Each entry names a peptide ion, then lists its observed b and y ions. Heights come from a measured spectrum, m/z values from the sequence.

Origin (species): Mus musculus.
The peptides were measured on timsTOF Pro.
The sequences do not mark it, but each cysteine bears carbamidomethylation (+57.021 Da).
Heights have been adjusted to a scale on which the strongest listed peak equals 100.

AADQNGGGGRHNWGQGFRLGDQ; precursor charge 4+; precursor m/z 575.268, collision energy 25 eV
* 319.125;34 (y3)
* 432.209;39 (y4)
* 460.733;100 (y8^2)
* 582.283;47 (y10^2)
* 588.310;18 (y5)
* 639.305;82 (y11^2)
* 661.293;47 (b13^2)
* 689.803;49 (b14^2)
* 735.378;18 (y6)
* 753.833;46 (b15^2)
* 792.400;34 (y7)
* 814.395;40 (y14^2)
* 842.906;34 (y15^2)
* 871.417;50 (y16^2)
* 899.928;42 (y17^2)
* 920.458;38 (y8)
* 956.949;78 (y18^2)
* 977.480;34 (y9)

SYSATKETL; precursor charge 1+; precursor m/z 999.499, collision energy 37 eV
* 338.135;42 (b3)
* 490.287;100 (y4)
* 510.219;36 (b5)
* 591.335;40 (y5)
* 638.314;32 (b6)
* 662.372;8 (y6)
* 749.404;7 (y7)
* 767.357;65 (b7)
* 868.405;47 (b8)
* 912.467;30 (y8)

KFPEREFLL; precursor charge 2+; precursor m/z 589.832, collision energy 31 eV
* 677.398;45 (y5)
* 787.410;20 (b6)
* 806.441;16 (y6)
* 903.493;100 (y7)
* 934.478;17 (b7)
* 1050.562;41 (y8)

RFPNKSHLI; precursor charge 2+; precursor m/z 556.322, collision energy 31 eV
* 304.177;48 (b2)
* 382.245;84 (y3)
* 515.273;85 (b4)
* 643.367;78 (b5)
* 730.399;100 (b6)
* 808.468;76 (y7)
* 867.458;55 (b7)
* 980.542;46 (b8)

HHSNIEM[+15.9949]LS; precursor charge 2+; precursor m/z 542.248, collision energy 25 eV
* 366.169;67 (y3)
* 476.200;42 (b4)
* 495.212;78 (y4)
* 589.284;62 (b5)
* 718.327;59 (b6)
* 865.362;100 (b7)

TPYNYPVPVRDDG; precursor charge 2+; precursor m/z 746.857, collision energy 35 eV
* 476.214;75 (b4)
* 639.277;100 (b5)
* 658.315;62 (y6)
* 757.384;21 (y7)
* 835.398;40 (b7)
* 854.437;34 (y8)
* 1017.500;8 (y9)
* 1031.520;48 (b9)

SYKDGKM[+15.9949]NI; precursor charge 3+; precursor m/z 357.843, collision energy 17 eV
* 379.198;23 (b3)
* 393.180;17 (y3)
* 411.213;51 (y7^2)
* 413.692;24 (b7^2)
* 470.713;100 (b8^2)
* 492.745;52 (y8^2)
* 494.225;24 (b4)
* 521.275;20 (y4)
* 578.297;83 (y5)
* 679.341;28 (b6)
* 693.324;36 (y6)
* 826.376;30 (b7)